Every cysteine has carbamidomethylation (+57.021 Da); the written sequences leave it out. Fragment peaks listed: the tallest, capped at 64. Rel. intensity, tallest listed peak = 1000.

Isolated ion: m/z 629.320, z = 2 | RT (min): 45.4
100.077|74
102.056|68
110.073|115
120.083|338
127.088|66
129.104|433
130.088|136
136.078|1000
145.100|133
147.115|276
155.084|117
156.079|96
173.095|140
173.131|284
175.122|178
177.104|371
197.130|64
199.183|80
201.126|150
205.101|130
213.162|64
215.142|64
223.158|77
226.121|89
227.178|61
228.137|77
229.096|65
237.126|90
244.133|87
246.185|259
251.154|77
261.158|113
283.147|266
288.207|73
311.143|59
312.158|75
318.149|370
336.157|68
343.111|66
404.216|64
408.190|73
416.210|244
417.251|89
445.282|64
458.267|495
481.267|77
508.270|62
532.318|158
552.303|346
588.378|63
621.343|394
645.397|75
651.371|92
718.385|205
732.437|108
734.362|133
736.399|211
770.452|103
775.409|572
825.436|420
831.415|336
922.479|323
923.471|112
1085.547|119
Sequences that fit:
* ATYFGPYPDVK: 99%
Calculated mass: 1256.6077 Da | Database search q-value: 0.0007 | Neutral mass: 1256.625 Da
Peak labels:
120.083,F immonium
129.104,y1-H2O
130.088,y1-NH3
136.078,Y immonium
145.100,a2
147.115,y1
155.084,b2-H2O
173.095,b2
177.104,internal FG-CO
205.101,internal FG
246.185,y2
283.147,internal YF-CO
311.143,internal YF
312.158,internal PDV
318.149,b3-H2O
336.157,b3
458.267,y4
718.385,y6
775.409,y7
922.479,y8
1085.547,y9

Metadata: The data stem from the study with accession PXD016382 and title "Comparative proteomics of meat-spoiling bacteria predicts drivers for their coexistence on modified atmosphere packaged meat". Sample conditions: material: bacterial cells; medium: meat simulation medium; time: exponential growth phase. Digested with trypsin. Tandem mass spectra were obtained on Q Exactive HF-X by means of HCD fragmentation.